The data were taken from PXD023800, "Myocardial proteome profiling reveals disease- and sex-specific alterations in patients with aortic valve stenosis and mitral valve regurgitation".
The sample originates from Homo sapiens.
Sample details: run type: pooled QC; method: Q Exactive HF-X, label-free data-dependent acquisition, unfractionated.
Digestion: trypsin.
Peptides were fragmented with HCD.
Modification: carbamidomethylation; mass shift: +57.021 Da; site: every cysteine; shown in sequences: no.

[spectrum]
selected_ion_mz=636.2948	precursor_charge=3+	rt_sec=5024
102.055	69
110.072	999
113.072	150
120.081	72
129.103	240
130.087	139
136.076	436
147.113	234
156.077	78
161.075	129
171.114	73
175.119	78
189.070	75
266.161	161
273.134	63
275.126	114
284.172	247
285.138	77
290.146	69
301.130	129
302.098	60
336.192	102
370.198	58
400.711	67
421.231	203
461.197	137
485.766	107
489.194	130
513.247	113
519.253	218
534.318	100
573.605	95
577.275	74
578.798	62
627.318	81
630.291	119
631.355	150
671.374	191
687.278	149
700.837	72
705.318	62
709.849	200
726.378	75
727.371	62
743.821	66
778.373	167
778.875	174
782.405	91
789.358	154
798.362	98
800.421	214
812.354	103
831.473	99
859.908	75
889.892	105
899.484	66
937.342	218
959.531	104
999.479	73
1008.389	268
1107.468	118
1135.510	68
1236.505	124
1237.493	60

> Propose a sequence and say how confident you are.
  GMYHFDADAVEHLHHK [high]

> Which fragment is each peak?
102.06	immonium E
110.07	immonium H
120.08	immonium F
129.10	y1-H2O+
130.09	y1-NH3+
136.08	immonium Y
147.11	y1+
161.08	a2+
171.11	int(AV)
189.07	b2+
266.16	y2-H2O+
273.13	int(YH-CO)
275.13	int(HH)
284.17	y2+
285.14	int(HF)
301.13	int(YH)
302.10	int(DAD)
336.19	y5++
400.71	y6++
421.23	y3+
461.20	a4+
485.77	y8++
489.19	b4+
519.25	y13+++
534.32	y4+
573.61	y14+++
578.80	y10++
630.29	prec-H2O+++
671.37	y5+
687.28	b12++
700.84	y12-H2O++
709.85	y12++
743.82	b13++
778.37	y13++
778.88	y13++ iso1
782.41	y6-H2O+
800.42	y6+
812.35	b14++
859.91	y14++
899.48	y7+
937.34	b8+
1008.39	b9+
1107.47	b10+
1236.51	b11+